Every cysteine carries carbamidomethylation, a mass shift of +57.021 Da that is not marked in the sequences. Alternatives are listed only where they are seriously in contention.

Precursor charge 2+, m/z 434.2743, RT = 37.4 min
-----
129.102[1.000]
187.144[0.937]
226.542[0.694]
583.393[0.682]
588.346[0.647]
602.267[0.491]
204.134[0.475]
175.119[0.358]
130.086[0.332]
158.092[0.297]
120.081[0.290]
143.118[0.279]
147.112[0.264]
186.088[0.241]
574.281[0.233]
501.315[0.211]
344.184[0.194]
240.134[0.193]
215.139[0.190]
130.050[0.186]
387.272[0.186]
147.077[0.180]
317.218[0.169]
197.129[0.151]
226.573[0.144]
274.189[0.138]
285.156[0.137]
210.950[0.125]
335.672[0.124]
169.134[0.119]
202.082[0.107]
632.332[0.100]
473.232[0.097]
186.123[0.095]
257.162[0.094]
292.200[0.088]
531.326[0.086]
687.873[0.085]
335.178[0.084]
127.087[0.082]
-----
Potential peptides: {"NAVPVLVR": "98%"}
Modifications: none
Elemental formula: C39H70N12O10
Precursor mass error: +0.3 ppm
Matched intensity: 21%
Backbone bonds with an ion: 5 of 7
Protein match: AP-1 complex subunit gamma (FOMPIDRAFT_1023632, S8E7K4)
Position in protein: 213-220
Observed mass: 866.534 Da
Residues the ladder does not order: N1-A2, P4-V5
Ion assignments: a2 158.092; y1 175.119; b2 186.088; a3 257.162; y2 274.189; b3 285.156; y5++ 292.200; y3 387.272; y5 583.393

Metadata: Species: Fomitopsis pinicola. Proteins were subjected to digestion with trypsin. Data were collected on Orbitrap Exploris 480.